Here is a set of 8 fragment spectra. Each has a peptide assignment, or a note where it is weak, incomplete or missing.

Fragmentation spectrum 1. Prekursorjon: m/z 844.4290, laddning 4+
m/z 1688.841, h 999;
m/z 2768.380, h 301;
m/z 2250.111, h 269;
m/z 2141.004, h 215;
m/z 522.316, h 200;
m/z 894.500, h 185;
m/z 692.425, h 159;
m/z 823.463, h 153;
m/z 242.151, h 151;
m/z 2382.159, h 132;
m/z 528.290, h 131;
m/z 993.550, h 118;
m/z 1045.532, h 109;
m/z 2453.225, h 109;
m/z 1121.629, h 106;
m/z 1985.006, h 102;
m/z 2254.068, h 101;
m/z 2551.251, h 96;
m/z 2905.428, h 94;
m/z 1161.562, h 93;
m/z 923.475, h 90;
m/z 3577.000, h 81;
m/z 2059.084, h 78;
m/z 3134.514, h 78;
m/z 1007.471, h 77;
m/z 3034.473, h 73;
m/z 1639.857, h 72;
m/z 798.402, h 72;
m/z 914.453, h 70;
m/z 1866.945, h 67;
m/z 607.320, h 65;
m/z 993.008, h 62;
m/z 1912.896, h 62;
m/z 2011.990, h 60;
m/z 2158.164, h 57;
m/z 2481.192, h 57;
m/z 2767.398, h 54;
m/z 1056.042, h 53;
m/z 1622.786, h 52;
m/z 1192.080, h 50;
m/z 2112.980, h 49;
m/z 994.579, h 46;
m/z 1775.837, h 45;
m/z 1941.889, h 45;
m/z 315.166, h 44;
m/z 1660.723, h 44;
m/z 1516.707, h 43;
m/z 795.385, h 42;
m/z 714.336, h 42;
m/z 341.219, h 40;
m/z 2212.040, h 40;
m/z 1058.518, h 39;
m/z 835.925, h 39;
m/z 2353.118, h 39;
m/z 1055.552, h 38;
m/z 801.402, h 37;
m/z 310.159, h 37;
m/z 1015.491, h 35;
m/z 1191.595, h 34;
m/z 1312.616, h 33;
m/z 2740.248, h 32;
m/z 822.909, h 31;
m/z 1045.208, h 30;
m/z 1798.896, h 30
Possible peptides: unassigned

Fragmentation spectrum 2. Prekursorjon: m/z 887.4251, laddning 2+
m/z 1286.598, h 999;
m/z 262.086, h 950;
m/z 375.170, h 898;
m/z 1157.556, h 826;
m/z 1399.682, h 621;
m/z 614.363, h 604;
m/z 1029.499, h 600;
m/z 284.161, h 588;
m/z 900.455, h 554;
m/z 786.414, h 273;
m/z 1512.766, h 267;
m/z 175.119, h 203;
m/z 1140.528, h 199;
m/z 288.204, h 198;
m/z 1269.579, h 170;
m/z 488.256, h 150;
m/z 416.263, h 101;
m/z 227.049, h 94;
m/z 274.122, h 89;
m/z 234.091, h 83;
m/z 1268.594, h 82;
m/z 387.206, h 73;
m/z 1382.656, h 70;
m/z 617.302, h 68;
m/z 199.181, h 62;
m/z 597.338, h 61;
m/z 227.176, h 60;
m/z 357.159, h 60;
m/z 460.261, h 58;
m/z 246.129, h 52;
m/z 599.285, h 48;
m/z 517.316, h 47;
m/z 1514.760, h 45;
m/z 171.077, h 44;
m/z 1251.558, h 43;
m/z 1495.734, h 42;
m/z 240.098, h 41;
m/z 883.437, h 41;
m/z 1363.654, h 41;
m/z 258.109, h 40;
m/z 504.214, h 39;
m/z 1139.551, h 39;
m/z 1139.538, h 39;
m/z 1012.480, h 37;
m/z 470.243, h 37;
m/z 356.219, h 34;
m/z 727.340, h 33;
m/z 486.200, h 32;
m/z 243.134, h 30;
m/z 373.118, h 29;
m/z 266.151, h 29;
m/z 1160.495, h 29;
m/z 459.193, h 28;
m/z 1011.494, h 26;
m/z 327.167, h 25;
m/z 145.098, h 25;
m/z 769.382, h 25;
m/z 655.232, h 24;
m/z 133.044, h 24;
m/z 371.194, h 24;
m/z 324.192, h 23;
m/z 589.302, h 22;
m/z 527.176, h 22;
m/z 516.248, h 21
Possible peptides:
1. TC(+57.02)LLEQEND(+57.02)PTQLR	0.90
Identified fragments:
y1 175.12
y2 288.20
y3 416.26
y4 517.32
y5 614.36
y6 786.41
y7 900.46
y8 1029.50
y9 1157.56
y10 1286.60
y11 1399.68
y12 1512.77
b2 262.09
b3 375.17
b4 488.26
b5 617.30
b9 1160.50
y5-NH3 597.34
y6-NH3 769.38
y7-NH3 883.44
y8-H2O 1011.49
y8-NH3 1012.48
y9-H2O 1139.54
y9-NH3 1140.53
y10-H2O 1268.59
y10-NH3 1269.58
y11-NH3 1382.66
y12-NH3 1495.73
b3-H2O 357.16
b4-H2O 470.24
b5-H2O 599.29
b6-H2O 727.34
a2 234.09
a4 460.26
a5 589.30
internal-LL-CO 199.18
internal-LL 227.18
internal-EQ-H2O 240.10
internal-LE 243.13
internal-C(+57.02)L-CO 246.13
internal-EQ 258.11
internal-C(+57.02)L 274.12
internal-PTQ 327.17
internal-LLE 356.22
internal-LEQ 371.19
internal-C(+57.02)LL 387.21
internal-C(+57.02)LLE 516.25
imm. C(cam) 133.04

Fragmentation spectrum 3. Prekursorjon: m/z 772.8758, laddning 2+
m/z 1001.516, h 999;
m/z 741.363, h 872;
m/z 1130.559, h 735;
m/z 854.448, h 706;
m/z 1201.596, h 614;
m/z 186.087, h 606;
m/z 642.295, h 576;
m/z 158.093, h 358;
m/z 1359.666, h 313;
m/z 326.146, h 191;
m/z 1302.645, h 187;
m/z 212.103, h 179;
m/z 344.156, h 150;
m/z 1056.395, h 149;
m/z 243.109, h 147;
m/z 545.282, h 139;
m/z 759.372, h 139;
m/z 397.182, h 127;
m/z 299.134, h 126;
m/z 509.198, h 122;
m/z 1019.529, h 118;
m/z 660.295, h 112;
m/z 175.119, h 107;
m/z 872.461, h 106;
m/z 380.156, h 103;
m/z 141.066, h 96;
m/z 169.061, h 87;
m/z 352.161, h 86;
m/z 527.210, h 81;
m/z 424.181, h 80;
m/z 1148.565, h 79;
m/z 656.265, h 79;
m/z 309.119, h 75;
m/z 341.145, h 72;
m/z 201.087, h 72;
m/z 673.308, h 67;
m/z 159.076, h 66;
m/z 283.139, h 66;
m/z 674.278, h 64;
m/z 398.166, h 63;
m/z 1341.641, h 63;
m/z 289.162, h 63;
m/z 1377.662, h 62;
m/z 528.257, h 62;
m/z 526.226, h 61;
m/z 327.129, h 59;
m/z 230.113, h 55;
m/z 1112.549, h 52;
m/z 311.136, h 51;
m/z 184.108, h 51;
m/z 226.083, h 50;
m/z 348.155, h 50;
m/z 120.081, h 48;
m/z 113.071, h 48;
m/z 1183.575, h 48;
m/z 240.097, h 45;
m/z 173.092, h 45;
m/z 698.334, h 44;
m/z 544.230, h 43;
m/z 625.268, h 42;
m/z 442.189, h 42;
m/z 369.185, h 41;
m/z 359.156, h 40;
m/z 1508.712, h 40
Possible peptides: unassigned

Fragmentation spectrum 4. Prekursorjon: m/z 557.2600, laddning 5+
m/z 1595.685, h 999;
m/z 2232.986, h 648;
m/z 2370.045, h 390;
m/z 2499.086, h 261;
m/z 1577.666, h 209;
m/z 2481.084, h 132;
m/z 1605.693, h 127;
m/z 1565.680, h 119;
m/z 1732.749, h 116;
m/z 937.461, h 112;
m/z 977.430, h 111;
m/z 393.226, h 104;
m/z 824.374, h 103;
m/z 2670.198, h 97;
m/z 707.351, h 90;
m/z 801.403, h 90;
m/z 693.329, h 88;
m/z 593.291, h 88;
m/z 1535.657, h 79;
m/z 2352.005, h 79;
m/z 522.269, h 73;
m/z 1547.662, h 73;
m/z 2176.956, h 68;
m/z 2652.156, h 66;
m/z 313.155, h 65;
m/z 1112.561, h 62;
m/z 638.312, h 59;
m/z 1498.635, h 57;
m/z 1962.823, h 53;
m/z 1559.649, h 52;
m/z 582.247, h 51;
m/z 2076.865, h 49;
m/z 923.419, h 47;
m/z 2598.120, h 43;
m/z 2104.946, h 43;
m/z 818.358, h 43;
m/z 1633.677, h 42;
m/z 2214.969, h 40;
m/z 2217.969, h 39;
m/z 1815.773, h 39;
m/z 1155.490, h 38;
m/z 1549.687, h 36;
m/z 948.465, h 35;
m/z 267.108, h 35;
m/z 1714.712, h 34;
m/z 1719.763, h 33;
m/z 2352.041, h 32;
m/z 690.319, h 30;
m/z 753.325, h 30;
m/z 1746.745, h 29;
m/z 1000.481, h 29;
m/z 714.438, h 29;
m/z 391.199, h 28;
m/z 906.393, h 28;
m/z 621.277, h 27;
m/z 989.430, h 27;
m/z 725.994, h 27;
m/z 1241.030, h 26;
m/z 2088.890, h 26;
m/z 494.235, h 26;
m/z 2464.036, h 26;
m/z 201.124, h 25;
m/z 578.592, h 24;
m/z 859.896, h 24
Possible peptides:
1. IAVEHGAQMIHPGYGFLSENAEFAR with a calcium ion in place of two protons (+37.947 Da); the site is not settled	0.90
Identified fragments:
y3 393.23
y4 522.27
y6 707.35
y13 1498.64
y14 1595.69
y15 1732.75
y16^2 923.42
y18 2104.95
y19^3 725.99
y20 2232.99
y21 2370.05
y22 2499.09
b9 937.46
y6-NH3 690.32
y14-H2O 1577.67
y20-H2O 2214.97
y21-H2O 2352.04
y22-H2O 2481.08
y24-NH3 2652.16
internal-LS 201.12
internal-EH 267.11

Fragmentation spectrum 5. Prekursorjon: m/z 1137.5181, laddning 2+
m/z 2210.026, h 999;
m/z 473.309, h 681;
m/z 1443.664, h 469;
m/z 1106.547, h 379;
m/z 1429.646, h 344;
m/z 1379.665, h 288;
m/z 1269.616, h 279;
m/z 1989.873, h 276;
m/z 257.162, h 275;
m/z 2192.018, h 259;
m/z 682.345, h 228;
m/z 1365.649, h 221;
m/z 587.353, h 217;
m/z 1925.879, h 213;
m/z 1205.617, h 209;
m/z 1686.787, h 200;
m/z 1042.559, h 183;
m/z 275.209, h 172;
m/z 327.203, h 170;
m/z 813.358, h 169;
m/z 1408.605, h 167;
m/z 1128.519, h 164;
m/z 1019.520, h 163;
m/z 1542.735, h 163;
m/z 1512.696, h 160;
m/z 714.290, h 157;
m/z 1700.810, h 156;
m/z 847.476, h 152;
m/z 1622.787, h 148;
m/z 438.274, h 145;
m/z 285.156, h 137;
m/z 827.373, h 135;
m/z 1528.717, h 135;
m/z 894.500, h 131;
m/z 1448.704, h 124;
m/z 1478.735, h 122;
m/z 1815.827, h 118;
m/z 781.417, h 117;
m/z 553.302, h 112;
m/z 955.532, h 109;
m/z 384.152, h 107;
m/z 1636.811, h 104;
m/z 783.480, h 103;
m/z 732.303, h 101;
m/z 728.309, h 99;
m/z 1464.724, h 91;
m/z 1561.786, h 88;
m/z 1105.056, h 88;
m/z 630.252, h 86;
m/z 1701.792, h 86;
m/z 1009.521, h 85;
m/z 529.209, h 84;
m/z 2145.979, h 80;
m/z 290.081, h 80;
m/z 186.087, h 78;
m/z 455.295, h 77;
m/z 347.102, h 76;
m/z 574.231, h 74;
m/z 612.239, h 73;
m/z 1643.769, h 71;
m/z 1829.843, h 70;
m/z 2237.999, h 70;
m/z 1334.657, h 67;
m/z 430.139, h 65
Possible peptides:
1. AGGVC(+57.02)EGTVC(+71.04)YSGDM(+15.99)LNPTKK	0.90
Identified fragments:
y2 275.21
y4 473.31
y5 587.35
y7 847.48
y9 1019.52
y10 1106.55
y11 1269.62
y12 1443.66
y13 1542.74
y14 1643.77
y15 1700.81
y16 1829.84
y17 1989.87
y19 2145.98
b3 186.09
b4 285.16
b6 574.23
b8 732.30
y4-H2O 455.30
y10-CH4SO 1042.56
y11-CH4SO 1205.62
y12-CH4SO 1379.67
y13-CH4SO 1478.74
y15-CH4SO 1636.81
y17-CH4SO 1925.88
b8-H2O 714.29
b9-H2O 813.36
a4 257.16
parent-H2O^2 1128.52
internal-PTK 327.20
internal-C(+57.02)EG 347.10

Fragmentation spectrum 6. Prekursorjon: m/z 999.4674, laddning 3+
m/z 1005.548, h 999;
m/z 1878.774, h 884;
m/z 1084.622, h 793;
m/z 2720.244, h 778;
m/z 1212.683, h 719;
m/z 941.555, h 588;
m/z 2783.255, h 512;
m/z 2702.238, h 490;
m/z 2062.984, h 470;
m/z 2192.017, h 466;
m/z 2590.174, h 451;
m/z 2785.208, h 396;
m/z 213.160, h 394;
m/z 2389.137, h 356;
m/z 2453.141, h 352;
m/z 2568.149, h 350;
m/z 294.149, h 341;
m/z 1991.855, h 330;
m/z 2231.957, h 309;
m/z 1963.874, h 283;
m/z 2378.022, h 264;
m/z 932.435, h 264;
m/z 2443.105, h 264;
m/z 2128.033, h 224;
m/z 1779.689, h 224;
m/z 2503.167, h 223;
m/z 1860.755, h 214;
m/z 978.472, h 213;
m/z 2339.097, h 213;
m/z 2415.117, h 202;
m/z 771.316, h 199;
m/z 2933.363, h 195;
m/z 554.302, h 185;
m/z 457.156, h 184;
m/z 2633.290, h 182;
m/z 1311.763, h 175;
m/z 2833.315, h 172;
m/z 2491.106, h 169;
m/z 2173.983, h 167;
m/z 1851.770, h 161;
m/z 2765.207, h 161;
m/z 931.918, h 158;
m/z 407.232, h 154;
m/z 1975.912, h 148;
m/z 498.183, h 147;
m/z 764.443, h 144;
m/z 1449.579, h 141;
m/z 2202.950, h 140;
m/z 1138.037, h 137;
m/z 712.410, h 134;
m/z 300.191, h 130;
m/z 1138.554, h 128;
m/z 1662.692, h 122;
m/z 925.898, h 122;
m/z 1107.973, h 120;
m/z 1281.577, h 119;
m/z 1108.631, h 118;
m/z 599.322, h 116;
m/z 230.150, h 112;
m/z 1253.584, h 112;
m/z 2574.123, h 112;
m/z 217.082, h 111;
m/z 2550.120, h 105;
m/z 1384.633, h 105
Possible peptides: unknown

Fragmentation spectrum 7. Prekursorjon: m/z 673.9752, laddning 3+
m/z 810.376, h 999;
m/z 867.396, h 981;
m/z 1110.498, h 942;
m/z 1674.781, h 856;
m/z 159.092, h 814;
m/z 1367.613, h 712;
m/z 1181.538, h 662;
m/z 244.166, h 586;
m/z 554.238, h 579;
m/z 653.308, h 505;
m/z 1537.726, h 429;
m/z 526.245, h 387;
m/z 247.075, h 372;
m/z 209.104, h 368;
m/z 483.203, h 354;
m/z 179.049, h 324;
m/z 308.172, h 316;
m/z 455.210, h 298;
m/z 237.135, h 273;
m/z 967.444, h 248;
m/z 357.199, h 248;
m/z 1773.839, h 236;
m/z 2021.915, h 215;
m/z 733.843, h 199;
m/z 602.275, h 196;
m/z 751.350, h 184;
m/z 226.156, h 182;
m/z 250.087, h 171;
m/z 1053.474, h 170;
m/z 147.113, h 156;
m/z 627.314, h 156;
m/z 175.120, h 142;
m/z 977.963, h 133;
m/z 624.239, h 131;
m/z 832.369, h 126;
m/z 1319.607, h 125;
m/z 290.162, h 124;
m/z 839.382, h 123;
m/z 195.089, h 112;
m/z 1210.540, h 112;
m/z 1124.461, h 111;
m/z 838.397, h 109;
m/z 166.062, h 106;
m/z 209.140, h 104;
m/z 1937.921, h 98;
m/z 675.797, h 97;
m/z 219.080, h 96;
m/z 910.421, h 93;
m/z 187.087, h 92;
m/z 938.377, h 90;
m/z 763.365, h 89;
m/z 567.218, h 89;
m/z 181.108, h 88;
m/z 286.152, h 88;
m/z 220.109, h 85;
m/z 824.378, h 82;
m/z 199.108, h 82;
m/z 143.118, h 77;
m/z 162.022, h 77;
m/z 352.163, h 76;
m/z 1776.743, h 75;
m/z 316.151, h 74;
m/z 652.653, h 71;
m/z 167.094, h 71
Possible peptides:
1. MDVHAVWAGWGHAS(+27.99)ENPK	0.85
Identified fragments:
y1 147.11
y2 244.17
y5 602.28
y7 810.38
y8 867.40
y9 1053.47
y10 1110.50
y11 1181.54
y12 1367.61
y13^2 733.84
y14 1537.73
y15 1674.78
y16 1773.84
b2 247.08
b4 483.20
b5 554.24
b6 653.31
b7 839.38
b8 910.42
b9 967.44
b11 1210.54
b16 1776.74
y2-H2O 226.16
y12-NH3^2 675.80
a2 219.08
a4 455.21
a5 526.25
internal-GH-CO 167.09
internal-HA-CO 181.11
internal-GH 195.09
internal-HA 209.10
internal-VH-CO 209.14
internal-VH 237.14
internal-VHA 308.17
internal-DVH 352.16
imm. W 159.09

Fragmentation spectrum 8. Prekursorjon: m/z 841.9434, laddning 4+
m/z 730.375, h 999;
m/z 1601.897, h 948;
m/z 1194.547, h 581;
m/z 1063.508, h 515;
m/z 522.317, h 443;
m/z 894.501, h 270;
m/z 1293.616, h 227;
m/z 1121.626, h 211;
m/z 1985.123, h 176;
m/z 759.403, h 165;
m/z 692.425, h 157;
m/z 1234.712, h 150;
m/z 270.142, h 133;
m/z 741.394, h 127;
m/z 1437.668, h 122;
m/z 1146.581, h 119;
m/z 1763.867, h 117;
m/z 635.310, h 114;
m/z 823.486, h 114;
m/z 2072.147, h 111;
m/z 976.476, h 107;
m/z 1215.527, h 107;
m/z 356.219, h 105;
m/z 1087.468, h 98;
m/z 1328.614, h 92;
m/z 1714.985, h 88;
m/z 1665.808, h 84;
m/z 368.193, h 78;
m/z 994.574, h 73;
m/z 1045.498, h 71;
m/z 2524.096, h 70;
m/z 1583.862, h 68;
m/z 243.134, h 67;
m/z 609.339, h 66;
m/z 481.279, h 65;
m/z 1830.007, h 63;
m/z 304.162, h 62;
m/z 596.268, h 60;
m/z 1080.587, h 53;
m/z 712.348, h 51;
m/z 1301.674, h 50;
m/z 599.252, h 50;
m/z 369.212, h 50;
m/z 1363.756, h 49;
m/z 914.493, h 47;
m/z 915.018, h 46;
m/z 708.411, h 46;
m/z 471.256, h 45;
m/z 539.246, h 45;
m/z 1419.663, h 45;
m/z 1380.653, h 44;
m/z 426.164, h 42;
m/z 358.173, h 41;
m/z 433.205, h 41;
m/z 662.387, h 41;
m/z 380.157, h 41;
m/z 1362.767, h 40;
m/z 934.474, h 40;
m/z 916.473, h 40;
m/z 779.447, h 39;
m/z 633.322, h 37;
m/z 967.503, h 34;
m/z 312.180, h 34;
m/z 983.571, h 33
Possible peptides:
1. (+27.99)-LQVEHPTTEMVSGVNLPAAQLQVAMGIPLHR	0.85
Identified fragments:
y2 312.18
y4 522.32
y6 692.43
y8 894.50
y10 1121.63
y11 1234.71
y12 1362.77
y15 1601.90
y16 1714.99
y17^2 915.02
y19 1985.12
y20 2072.15
b2 270.14
b3 369.21
b5 635.31
b8 934.47
b9 1063.51
b10 1194.55
b11 1293.62
b12 1380.65
b13 1437.67
b16 1763.87
y11-NH3^2 609.34
b6-NH3^2 358.17
b9-H2O 1045.50
b13-H2O 1419.66
internal-PAAQ 368.19
internal-PAAQL 481.28

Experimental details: Species: Sordaria macrospora. Digested with trypsin. Instrument for these spectra: Q Exactive HF. Note that fragments of known charge are reported as if singly charged.